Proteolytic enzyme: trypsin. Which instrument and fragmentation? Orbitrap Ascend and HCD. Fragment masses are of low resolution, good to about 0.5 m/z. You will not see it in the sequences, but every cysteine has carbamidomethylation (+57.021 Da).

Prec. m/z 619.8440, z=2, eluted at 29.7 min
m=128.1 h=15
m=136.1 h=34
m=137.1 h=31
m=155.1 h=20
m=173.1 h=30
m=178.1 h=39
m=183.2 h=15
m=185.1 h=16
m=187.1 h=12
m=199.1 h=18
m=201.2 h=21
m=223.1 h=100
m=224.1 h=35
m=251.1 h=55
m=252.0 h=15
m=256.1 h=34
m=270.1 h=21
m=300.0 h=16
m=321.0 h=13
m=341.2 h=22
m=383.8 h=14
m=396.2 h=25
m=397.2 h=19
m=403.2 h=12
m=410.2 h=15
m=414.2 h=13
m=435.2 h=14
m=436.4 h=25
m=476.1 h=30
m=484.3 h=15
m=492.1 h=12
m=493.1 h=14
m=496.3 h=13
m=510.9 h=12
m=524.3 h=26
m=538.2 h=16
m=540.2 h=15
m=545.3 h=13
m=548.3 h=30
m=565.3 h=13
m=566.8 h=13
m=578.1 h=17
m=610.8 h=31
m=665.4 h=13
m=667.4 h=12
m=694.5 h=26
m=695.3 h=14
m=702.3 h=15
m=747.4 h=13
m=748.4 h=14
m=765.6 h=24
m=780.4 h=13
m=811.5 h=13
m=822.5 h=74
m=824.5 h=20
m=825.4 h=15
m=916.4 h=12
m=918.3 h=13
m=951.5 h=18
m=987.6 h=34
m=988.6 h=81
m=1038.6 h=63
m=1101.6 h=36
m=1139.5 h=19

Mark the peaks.
155.1,y1
396.2,y3
524.3,y4
694.5,y6
765.6,y7
822.5,y8
951.5,y9
1038.6,y10
1139.5,y11
201.2,b2
545.3,b6
183.2,b2-H2O
270.1,b3-H2O
173.1,a2
610.8,parent-H2O(2+)
695.3,y6+i

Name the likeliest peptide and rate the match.
- VTSEGAGLQLQK[+8.0142] (99%)

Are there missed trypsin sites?
There are none.

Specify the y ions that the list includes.
y1, y3, y4, y6, y7, y8, y9, y10 and y11.

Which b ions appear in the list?
b2 and b6.

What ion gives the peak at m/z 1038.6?
The peak at m/z 1038.6 is assigned to y10, which represents the last 10 residues (SEGAGLQLQK), charge 1+.